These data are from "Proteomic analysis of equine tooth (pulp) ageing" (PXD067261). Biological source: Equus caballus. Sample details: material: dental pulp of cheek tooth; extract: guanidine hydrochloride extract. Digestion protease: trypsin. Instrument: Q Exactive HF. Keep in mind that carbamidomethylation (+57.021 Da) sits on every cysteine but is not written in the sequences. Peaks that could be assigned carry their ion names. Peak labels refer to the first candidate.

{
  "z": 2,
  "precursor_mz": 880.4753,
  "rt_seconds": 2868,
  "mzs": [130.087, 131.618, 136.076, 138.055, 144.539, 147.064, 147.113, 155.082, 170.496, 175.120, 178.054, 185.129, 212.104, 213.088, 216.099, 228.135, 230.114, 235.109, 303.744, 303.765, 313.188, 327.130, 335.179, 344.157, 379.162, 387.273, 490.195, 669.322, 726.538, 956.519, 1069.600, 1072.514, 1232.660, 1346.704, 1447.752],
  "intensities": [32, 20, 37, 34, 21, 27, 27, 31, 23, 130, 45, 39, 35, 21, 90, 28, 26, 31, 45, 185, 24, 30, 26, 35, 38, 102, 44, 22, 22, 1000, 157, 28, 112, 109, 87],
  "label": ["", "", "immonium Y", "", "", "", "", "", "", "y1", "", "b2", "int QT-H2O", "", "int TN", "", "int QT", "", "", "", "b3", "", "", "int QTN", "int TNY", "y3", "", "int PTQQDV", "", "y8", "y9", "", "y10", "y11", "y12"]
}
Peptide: IAQTNYIPTQQDVLR
Confidence in the match: near certain
Calculated monoisotopic mass: 1758.9264 Da
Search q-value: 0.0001
Protein's organism: Equus caballus
Order not shown by the fragments: I1-A2, P8-D12, V13-L14